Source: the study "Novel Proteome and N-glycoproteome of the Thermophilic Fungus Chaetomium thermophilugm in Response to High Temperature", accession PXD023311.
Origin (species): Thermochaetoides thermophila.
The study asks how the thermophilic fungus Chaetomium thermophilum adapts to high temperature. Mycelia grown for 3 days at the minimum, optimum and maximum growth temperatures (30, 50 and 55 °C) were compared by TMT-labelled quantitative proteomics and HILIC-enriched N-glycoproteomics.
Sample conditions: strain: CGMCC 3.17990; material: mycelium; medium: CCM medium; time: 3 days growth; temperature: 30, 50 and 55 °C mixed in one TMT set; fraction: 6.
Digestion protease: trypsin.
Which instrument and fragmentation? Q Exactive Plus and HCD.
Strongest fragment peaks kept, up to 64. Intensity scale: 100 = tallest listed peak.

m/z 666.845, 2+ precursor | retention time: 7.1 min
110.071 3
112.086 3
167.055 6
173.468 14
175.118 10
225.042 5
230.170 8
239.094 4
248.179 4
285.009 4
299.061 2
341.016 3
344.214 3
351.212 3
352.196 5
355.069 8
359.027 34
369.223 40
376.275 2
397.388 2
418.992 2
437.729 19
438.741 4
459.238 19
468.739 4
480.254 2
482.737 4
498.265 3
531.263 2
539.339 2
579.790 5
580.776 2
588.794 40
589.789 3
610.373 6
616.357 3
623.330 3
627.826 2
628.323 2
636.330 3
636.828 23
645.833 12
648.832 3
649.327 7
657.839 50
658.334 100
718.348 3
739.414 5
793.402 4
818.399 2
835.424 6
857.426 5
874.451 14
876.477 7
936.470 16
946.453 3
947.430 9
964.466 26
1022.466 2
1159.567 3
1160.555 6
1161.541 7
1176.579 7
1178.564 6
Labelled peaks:
175.12  y1
369.22  y3
498.27  y4
874.45  y7
437.73  y7^2
344.21  b1
459.24  b2
835.42  b5
964.47  b6
482.74  b6^2
531.26  b7^2
579.79  b8^2
351.21  y3-H2O
352.20  y3-NH3
480.25  y4-H2O
857.43  y7-NH3
818.40  b5-NH3
946.45  b6-H2O
936.47  a6
657.84  precursor-H2O^2
658.33  precursor-NH3^2
112.09  immonium R-NH3
230.17  whole tag
Proposed sequence: (+229.16)-NDGYREPPR, 0.99
Modifications: a TMT 6/10/11-plex tag on the N-terminus | Calculated mass: 1331.6785 Da | Cleavages seen: 6 of 8 | From protein: RRM domain-containing protein (CTHT_0055330, G0SBZ4) | Location: 311-319 | Precursor neutral mass: 1331.675 Da